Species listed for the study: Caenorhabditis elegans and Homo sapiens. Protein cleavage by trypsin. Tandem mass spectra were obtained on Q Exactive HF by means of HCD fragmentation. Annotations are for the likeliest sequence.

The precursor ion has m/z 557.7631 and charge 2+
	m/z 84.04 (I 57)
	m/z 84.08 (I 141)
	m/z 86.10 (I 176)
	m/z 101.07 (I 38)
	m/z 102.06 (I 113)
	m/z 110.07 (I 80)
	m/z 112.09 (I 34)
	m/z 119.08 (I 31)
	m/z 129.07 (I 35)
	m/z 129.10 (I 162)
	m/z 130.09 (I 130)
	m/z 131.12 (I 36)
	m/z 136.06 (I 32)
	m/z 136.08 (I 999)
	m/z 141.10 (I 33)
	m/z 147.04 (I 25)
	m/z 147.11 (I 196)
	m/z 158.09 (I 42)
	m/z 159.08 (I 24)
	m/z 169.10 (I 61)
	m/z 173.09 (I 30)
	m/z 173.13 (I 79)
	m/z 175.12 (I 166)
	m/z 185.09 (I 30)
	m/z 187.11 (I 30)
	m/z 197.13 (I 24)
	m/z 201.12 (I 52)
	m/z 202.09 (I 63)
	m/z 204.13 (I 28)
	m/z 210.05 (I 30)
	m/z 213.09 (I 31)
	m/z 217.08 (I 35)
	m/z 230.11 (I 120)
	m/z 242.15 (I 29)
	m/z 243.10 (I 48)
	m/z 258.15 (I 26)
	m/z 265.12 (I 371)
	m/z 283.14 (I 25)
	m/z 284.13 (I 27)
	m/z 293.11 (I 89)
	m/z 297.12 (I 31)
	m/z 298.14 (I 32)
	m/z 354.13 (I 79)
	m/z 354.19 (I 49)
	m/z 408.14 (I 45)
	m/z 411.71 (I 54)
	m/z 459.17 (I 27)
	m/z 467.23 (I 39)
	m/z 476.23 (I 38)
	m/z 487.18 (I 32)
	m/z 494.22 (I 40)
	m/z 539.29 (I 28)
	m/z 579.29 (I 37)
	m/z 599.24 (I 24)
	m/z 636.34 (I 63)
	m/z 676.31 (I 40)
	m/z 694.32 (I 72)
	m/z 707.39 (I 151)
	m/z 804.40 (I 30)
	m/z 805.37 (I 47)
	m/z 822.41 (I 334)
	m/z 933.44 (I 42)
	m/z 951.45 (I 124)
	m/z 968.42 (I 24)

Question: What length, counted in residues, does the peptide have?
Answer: Residue count: 9.

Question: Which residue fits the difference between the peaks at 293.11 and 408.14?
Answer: Here the gap is 115.03, a match for aspartate (D) with its residue mass of 115.03.

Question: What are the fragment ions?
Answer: y1 +K (147.11), y5 (636.34), y6 +A (707.39), y6^2+ (354.19), y7 +D (822.41), y7^2+ (411.71), y8 +E (951.45), y8^2+ (476.23), b2 +YE (293.11), b3 +D (408.14), b8 (968.42), y1-H2O (129.10), y1-NH3 (130.09), y2-H2O (258.15), y7-H2O (804.40), y8-H2O (933.44), y8-H2O^2+ (467.23), a2 (265.12), internal AG-CO (101.07), internal AG (129.07), immonium E-H2O (84.04), immonium K-NH3 (84.08), immonium E (102.06), immonium R-NH3 (112.09), immonium Y (136.08)

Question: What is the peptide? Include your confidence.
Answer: YEDAGRFEK, 99%

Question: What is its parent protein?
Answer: CYtochrome P450 family (cyp-14a5, Q27531, Caenorhabditis elegans), residues 188 to 196.

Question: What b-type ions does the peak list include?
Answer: b2, b3 and b8.

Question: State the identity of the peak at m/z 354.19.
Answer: What appears at m/z 354.19 is y6^2+, namely the last 6 residues (AGRFEK), charge 2+.